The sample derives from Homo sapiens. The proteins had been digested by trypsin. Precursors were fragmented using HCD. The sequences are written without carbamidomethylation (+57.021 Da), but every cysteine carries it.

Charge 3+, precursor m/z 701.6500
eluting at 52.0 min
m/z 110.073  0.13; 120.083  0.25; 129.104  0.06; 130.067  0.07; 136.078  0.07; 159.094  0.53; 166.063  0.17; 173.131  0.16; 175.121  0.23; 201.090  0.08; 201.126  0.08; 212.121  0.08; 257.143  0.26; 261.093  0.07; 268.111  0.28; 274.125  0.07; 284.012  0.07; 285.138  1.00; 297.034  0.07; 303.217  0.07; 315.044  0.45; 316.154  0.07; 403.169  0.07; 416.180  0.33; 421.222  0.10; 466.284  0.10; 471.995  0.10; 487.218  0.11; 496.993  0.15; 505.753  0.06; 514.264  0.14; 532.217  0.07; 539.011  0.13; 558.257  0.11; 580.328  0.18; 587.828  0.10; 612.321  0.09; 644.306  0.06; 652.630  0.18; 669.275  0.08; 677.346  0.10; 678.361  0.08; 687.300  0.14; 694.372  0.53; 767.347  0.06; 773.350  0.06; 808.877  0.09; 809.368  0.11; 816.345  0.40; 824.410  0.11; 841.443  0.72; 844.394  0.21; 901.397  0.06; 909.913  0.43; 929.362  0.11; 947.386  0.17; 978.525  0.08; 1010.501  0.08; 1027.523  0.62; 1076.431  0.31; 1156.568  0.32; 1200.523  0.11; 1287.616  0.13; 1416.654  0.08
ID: FHMAAEEMEWFNNYKR
Match probability: 0.99
Also possible: -
PTMs: none; Calculated mass: 2101.9139 Da; Cleavages seen: 15 of 15; Neutral mass: 2101.928 Da
Fragment ions: y1 = 175.12; y2 = 303.22; y3 = 466.28; y4 = 580.33; y5 = 694.37; y6 = 841.44; y6++ = 421.22; y7 = 1027.52; y7++ = 514.26; y8 = 1156.57; y9 = 1287.62; y9++ = 644.31; y10 = 1416.65; y11++ = 773.35; y12++ = 808.88; y13++ = 844.39; y14++ = 909.91; y15+++ = 652.63; b2 = 285.14; b3 = 416.18; b4 = 487.22; b5 = 558.26; b6 = 687.30; b7 = 816.35; b8 = 947.39; b9 = 1076.43; y5-NH3 = 677.35; y6-NH3 = 824.41; y7-NH3 = 1010.50; y7-NH3++ = 505.75; y14-NH3++ = 901.40; a2 = 257.14; internal AE = 201.09; internal EM = 261.09; internal MAA = 274.13; internal MAAE = 403.17; imm H = 110.07; imm F = 120.08; imm Y = 136.08; imm W = 159.09